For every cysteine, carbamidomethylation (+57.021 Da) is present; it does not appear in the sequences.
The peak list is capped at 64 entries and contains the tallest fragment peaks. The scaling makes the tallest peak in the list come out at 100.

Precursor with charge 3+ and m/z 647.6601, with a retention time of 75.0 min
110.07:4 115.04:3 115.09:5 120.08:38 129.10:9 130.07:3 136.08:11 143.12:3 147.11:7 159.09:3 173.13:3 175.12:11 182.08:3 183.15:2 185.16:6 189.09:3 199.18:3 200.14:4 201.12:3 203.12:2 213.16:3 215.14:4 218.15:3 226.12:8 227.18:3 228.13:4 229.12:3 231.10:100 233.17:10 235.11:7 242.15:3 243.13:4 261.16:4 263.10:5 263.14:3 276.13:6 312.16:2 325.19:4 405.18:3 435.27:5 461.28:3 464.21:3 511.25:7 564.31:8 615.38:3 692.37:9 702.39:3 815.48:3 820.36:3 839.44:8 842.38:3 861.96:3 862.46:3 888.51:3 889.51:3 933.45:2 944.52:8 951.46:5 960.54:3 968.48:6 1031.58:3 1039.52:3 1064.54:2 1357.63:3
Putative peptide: IFPQVADMAEFQEFIR
Match confidence: 99%
Modifications: none
Formula: C90H133N21O25S
Matched intensity: 30%
Protein match: Methyltransferase (GQ588_07150, A0A857DGI8)
Stretches of unproven order: I1-F2, P3-M8, F14-I15
Interpreted peaks:
110.07 4 ?
115.04 3 ?
115.09 5 ?
120.08 38 imm F
129.10 9 ?
130.07 3 ?
136.08 11 ?
143.12 3 ?
147.11 7 ?
159.09 3 ?
173.13 3 ?
175.12 11 y1
182.08 3 ?
183.15 2 ?
185.16 6 ?
189.09 3 ?
199.18 3 ?
200.14 4 ?
201.12 3 ?
203.12 2 ?
213.16 3 ?
215.14 4 ?
218.15 3 ?
226.12 8 ?
227.18 3 ?
228.13 4 ?
229.12 3 ?
231.10 100 ?
233.17 10 a2
235.11 7 ?
242.15 3 ?
243.13 4 ?
261.16 4 b2
263.10 5 ?
263.14 3 ?
276.13 6 ?
312.16 2 ?
325.19 4 int PQV
405.18 3 int EFQ
435.27 5 y3
461.28 3 ?
464.21 3 ?
511.25 7 int PQVAD
564.31 8 y4
615.38 3 ?
692.37 9 y5
702.39 3 ?
815.48 3 ?
820.36 3 ?
839.44 8 y6
842.38 3 ?
861.96 3 ?
862.46 3 ?
888.51 3 ?
889.51 3 ?
933.45 2 ?
944.52 8 ?
951.46 5 y7-NH3
960.54 3 ?
968.48 6 y7
1031.58 3 ?
1039.52 3 y8
1064.54 2 ?
1357.63 3 ?

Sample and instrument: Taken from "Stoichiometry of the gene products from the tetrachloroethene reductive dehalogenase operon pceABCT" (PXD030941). Sample organism: Dehalobacter restrictus. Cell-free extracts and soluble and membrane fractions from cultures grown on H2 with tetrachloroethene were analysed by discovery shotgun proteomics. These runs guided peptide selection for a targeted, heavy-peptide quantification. Protease used: trypsin. The spectra come from Orbitrap Exploris 480, and fragmentation was by HCD.